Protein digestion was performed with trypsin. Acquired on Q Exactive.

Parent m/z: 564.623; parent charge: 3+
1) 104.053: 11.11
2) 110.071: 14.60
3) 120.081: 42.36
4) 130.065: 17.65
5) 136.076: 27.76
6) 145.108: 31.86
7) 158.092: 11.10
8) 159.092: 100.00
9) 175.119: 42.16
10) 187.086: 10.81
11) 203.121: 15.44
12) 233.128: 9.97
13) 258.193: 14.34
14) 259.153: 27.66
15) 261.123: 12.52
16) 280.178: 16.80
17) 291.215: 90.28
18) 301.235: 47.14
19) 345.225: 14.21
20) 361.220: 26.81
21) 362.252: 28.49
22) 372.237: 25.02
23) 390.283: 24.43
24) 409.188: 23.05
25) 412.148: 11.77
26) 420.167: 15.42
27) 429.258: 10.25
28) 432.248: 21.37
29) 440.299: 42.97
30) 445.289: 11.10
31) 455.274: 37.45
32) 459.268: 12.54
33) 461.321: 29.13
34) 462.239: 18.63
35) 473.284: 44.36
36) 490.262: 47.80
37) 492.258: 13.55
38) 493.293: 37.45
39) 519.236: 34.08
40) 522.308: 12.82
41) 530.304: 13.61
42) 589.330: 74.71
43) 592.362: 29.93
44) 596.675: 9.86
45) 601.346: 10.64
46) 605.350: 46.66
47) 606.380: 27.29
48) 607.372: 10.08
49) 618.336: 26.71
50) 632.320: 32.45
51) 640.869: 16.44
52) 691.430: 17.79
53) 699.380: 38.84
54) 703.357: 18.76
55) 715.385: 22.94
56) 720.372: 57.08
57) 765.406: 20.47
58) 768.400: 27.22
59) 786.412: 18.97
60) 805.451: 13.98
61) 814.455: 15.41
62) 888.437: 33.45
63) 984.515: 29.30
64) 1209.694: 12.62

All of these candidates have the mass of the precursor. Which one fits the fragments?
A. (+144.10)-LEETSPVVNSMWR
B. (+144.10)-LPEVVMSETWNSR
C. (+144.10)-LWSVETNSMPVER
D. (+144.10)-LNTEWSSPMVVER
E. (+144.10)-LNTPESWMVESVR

The answer is E. Count the b and y ions that match: 2 for A, 2 for B, 2 for C, 4 for D and 10 for E.

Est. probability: 99%
Peaks accounted for:
ion	m/z
y1	175.12
y3	361.22
y4	490.26
y5	589.33
y6	720.37
b1	258.19
b2	372.24
b3	473.28
b5	699.38
b6	786.41
y1-NH3	158.09
y7-H2O	888.44
b3-H2O	455.27
b6-H2O	768.40
a3	445.29
immonium M	104.05
immonium W	159.09
tag ion	145.11